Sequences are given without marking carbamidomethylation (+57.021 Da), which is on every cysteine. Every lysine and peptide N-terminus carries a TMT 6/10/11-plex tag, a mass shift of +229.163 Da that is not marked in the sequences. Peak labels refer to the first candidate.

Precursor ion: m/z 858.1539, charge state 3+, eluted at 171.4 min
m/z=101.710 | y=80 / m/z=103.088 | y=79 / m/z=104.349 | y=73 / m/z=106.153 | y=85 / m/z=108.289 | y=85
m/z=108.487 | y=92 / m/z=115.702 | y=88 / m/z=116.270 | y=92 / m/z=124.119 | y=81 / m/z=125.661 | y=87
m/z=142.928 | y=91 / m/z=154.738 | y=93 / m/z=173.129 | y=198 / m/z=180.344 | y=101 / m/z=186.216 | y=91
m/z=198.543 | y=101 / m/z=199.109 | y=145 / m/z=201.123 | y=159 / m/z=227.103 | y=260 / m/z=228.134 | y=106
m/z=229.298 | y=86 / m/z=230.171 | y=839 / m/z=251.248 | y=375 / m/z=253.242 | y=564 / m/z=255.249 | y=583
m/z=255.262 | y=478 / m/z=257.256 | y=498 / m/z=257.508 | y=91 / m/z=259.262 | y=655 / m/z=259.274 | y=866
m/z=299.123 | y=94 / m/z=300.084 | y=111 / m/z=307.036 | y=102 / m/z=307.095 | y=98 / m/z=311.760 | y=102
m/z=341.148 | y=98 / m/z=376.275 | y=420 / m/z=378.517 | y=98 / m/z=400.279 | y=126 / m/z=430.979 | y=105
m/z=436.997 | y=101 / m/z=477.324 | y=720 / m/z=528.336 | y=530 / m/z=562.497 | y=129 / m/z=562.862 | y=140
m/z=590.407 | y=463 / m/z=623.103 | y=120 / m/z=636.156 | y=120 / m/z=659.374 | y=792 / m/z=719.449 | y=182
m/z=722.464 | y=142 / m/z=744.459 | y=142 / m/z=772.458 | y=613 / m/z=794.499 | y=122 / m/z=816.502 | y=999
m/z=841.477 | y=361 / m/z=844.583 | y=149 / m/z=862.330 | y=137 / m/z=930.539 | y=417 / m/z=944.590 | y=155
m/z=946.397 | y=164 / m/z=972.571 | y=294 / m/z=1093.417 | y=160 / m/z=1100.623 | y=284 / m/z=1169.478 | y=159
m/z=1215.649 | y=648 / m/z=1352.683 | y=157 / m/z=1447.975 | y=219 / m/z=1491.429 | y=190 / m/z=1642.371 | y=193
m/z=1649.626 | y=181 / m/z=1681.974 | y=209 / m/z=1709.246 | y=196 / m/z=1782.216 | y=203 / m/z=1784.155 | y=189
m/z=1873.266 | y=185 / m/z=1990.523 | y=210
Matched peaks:
816.502	y5
230.171	cleaved tag
659.374	b4
477.324	y2
1215.649	b9
772.458	b5
528.336	b3
590.407	y3
376.275	y1
930.539	y6
841.477	b6-H2O
972.571	b7
1100.623	b8
719.449	y4
744.459	a5
400.279	b2
341.148	int. NPE
Putative peptide: LGQMLSIQDNSLINPEITK (near certain, 99%)
Mods: only the fixed ones | Molecular formula: C107[13C]8H196N26[15N]2O35S | Precursor error: +2.0 ppm | Matched intensity: 42% | Bonds covered: 13 of 18 | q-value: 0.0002 | From protein: AarF domain-containing kinase (MGAL_10B003965, A0A8B6E1U6) | Position in protein: 576-594 | Species: Mytilus galloprovincialis | Neutral mass: 2571.440 Da | Order not fixed by the main ion series: L1-G2, S6-I7, N10-I13

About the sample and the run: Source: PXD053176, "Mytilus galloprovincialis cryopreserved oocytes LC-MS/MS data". The sample was prepared from Mytilus galloprovincialis. Sample details: material: oocytes; multiplexed conditions: seawater control, DMSO 1.5 M, ethylene glycol 1.5 M, each cryoprotectant with flash freezing or monitored slow freezing; fraction: 6. Digestion of the proteins employed trypsin. Instrument: LTQ Orbitrap Elite.